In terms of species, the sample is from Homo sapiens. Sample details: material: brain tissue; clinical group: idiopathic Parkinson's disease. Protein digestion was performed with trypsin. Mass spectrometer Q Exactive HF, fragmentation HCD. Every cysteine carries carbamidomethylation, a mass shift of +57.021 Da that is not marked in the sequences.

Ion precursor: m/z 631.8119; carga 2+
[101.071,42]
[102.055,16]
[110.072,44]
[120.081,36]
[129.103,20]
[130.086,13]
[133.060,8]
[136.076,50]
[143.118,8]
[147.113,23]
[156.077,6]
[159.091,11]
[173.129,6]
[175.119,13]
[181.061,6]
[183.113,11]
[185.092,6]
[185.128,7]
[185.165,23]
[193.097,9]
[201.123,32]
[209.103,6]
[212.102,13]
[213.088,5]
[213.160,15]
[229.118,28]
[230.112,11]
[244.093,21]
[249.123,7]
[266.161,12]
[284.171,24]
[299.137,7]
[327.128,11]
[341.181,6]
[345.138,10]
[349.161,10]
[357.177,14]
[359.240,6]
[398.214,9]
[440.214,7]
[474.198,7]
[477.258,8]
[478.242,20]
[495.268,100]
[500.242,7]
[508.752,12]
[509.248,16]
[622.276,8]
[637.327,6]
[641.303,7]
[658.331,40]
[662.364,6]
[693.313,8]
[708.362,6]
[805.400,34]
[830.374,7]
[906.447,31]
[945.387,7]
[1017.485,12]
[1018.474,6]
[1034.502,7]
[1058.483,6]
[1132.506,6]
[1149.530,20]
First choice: IDQTFYPNHK 99%
Mods: none
Chemical formula: C58H83N15O17
Monoisotopic mass: 1261.6091 Da
Bond coverage: 9 of 9
Protein's organism: Homo sapiens
Observed mass: 1261.609 Da
Specificity: one end was not made by the enzyme
Explained peaks:
imm(Q)	101.071
imm(H)	110.072
imm(F)	120.081
y1-H2O	129.103
y1-NH3	130.086
imm(Y)	136.076
y1	147.113
a2	201.123
int PN	212.102
b2	229.118
int QT	230.112
int DQ	244.093
int TF	249.123
y2-H2O	266.161
y2	284.171
int DQT-H2O	327.128
int DQT	345.138
int PNH	349.161
b3	357.177
y3	398.214
b4-H2O	440.214
y4-H2O	477.258
y4-NH3	478.242
y4	495.268
y8-H2O 2+	508.752
y8-NH3 2+	509.248
y5-NH3	641.303
y5	658.331
y6	805.400
y7	906.447
y8-NH3	1017.485
y8	1034.502
y9-NH3	1132.506
y9	1149.530